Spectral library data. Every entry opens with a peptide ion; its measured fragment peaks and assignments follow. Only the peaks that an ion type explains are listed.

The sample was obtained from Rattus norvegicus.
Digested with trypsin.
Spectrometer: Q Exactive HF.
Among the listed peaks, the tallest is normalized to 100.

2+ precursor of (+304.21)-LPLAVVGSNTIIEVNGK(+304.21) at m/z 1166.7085
211.144/2 [internal PL]
282.181/7 [internal PLA]
305.214/18 [whole tag]
381.250/8 [internal PLAV]
390.303/28 [a1+]
418.298/100 [b1+]
451.320/9 [y1+]
480.318/4 [internal PLAVV]
508.341/18 [y2+]
515.351/3 [b2+]
600.440/5 [a3+]
605.358/3 [y3-NH3+]
622.384/29 [y3+]
628.435/18 [b3+]
671.477/3 [a4+]
699.473/30 [b4+]
721.453/20 [y4+]
770.546/3 [a5+]
798.541/32 [b5+]
832.478/4 [y5-H2O+]
850.495/25 [y5+]
897.609/21 [b6+]
954.630/6 [b7+]
963.579/23 [y6+]
1041.663/4 [b8+]
1076.664/8 [y7+]
1155.705/4 [b9+]
1158.204/2 [parent-NH3++]
1177.715/6 [y8+]
1238.743/5 [b10-H2O+]
1256.755/9 [b10+]
1291.754/5 [y9+]
1351.827/4 [b11-H2O+]
1369.839/6 [b11+]
1378.786/6 [y10+]
1418.786/6 [y11-NH3+]
1435.808/21 [y11+]
1482.924/5 [b12+]
1517.854/4 [y12-NH3+]
1534.876/13 [y12+]
1611.962/5 [b13+]
1633.945/6 [y13+]
1704.981/4 [y14+]
1711.033/2 [b14+]
1915.118/15 [y16+]
2332.410/29 [parent+]
Estimated probability: 0.99

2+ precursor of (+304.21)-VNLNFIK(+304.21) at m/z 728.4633
120.081/7 [immonium F]
228.134/3 [internal NL]
305.214/21 [whole tag]
342.177/2 [internal NLN]
376.288/16 [a1+]
404.283/32 [b1+]
451.320/47 [y1+]
489.245/4 [internal NLNF]
490.331/2 [a2+]
518.326/23 [b2+]
564.404/22 [y2+]
603.415/9 [a3+]
631.410/18 [b3+]
711.472/19 [y3+]
717.458/4 [a4+]
745.453/30 [b4+]
808.489/2 [y4-NH3+]
825.515/24 [y4+]
864.525/13 [a5+]
875.491/2 [b5-NH3+]
892.519/42 [b5+]
938.599/10 [y5+]
977.613/4 [a6+]
988.580/2 [b6-NH3+]
1005.604/25 [b6+]
1035.615/3 [y6-NH3+]
1052.642/22 [y6+]
1455.919/100 [parent+]
Estimated probability: 0.99

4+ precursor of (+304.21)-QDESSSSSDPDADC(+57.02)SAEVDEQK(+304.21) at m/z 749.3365
147.076/7 [internal SS-CO]
157.061/19 [internal SS-H2O]
175.071/11 [internal SS]
213.087/18 [internal DP]
217.082/8 [internal ES]
245.077/18 [internal DE]
284.124/13 [internal PDA]
305.214/13 [whole tag]
399.151/44 [internal DPDA]
433.273/30 [b1+]
451.320/100 [y1+]
548.300/46 [b2+]
559.182/10 [internal PDADC(+57.02)]
562.351/32 [y2-NH3+]
579.379/57 [y2+]
646.214/9 [internal PDADC(+57.02)S]
649.348/16 [a3+]
677.343/84 [b3+]
690.409/16 [y3-H2O+]
708.422/39 [y3+]
736.380/10 [a4+]
746.364/34 [b4-H2O+]
764.375/74 [b4+]
806.423/11 [y4-NH3+]
823.450/86 [y4+]
833.395/42 [b5-H2O+]
851.406/46 [b5+]
920.427/31 [b6-H2O+]
922.517/33 [y5+]
938.436/26 [b6+]
1007.459/15 [b7-H2O+]
1025.470/10 [b7+]
1051.560/21 [y6+]
1112.503/9 [b8+]
1122.597/14 [y7+]
1209.519/12 [b9-H2O+]
1209.630/11 [y8+]
1227.530/61 [b9+]
1510.646/8 [b12+]
1767.804/20 [y13+]
Estimated probability: 0.99

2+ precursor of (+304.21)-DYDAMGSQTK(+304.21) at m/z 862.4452
305.214/11 [whole tag]
420.241/17 [b1+]
451.320/14 [y1+]
552.367/12 [y2+]
583.304/3 [b2+]
663.398/2 [y3-NH3+]
680.426/6 [y3+]
698.332/29 [b3+]
767.458/7 [y4+]
769.368/18 [b4+]
824.479/18 [y5+]
853.439/5 [parent-H2O++]
872.414/4 [a5+]
900.409/15 [b5+]
955.520/10 [y6+]
957.431/8 [b6+]
1026.454/2 [b7-H2O+]
1026.556/17 [y7+]
1044.463/7 [b7+]
1141.583/5 [y8+]
1154.510/3 [b8-H2O+]
1172.520/9 [b8+]
1273.568/5 [b9+]
1304.645/10 [y9+]
1723.879/100 [parent+]
Estimated probability: 0.99

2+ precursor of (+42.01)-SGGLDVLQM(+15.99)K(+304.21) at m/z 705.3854
143.118/4 [internal GL-CO]
169.061/23 [b2-H2O+]
171.113/4 [internal GL]
187.071/9 [b2+]
187.108/5 [internal DV-CO]
215.103/6 [internal DV]
226.082/10 [b3-H2O+]
228.134/13 [internal GGL]
229.118/9 [internal LD]
242.150/9 [internal LQ]
244.093/100 [b3+]
286.140/24 [internal GLD]
305.214/13 [whole tag]
328.187/5 [internal LDV]
329.182/12 [a4+]
339.166/7 [b4-H2O+]
343.161/96 [internal GGLD]
357.177/56 [b4+]
451.320/72 [y1+]
454.193/49 [b5-H2O+]
472.204/75 [b5+]
534.357/57 [y2-CH4SO+]
543.277/4 [a6+]
553.260/5 [b6-H2O+]
571.272/18 [b6+]
598.355/59 [y2+]
662.416/52 [y3-CH4SO+]
708.404/7 [y3-H2O+]
709.387/25 [y3-NH3+]
726.414/46 [y3+]
775.499/72 [y4-CH4SO+]
822.471/4 [y4-NH3+]
839.497/51 [y4+]
874.568/10 [y5-CH4SO+]
938.567/7 [y5+]
989.595/12 [y6-CH4SO+]
1053.593/6 [y6+]
Estimated probability: 0.99